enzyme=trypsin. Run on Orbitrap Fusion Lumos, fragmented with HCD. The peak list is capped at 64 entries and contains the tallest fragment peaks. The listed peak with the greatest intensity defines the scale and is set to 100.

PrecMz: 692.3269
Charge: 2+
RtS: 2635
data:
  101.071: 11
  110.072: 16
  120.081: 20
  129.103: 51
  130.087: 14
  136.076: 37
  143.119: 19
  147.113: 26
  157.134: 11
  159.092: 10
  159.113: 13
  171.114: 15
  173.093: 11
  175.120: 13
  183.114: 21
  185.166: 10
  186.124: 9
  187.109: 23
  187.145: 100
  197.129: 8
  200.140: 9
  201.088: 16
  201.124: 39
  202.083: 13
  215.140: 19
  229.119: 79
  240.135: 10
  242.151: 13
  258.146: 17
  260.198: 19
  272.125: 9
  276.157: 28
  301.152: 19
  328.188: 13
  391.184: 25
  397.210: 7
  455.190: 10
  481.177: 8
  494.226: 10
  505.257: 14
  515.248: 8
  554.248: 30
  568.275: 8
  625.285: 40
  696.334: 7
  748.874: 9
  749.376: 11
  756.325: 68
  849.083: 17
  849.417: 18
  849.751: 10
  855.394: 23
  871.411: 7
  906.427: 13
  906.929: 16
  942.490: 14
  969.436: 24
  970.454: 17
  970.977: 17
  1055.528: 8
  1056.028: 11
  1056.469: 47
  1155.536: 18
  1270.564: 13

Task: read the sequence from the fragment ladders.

For precursor m/z 692.3269 and charge 2+: neutral mass 1382.639 Da.

y series, read from the C-terminus, starting from water plus a proton (19.018):
y1 147.113: +128.095 = K
y2 276.157: +129.044 = E
y3 391.184: +115.027 = D
y4 554.248: +163.064 = Y
y5 625.285: +71.037 = A
y6 756.325: +131.040 = M
y7 855.394: +99.069 = V
y8 969.436: +114.042 = N
y9 1056.469: +87.033 = S
y10 1155.536: +99.067 = V
y11 1270.564: +115.028 = D
Last y ion to MH+: 113.08 = L/I

Beginning at a proton (1.007), read the b ions from the N-terminus:
b2 229.119: +228.112 = a mass that would fit D + L/I, or E + V, or M + P
b3 328.188: +99.069 = V

Match = IDVSNVMAYDEK, mass (calc.) = 1382.639 Da. Note that the steps do not separate L from I.

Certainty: 0.99
Identified fragments:
b2	229.12
y6	756.33
y1-H2O	129.10
y9	1056.47
y5	625.29
a2	201.12
imm(Y)	136.08
y4	554.25
y2	276.16
y1	147.11
y3	391.18
y8	969.44
y7	855.39
int VS	187.11
int VSN	301.15
y10	1155.54
y2-H2O	258.15
y1-NH3	130.09
b3	328.19
y11	1270.56
int SN	202.08
int VS-CO	159.11
int MAYD	481.18
b4-H2O	397.21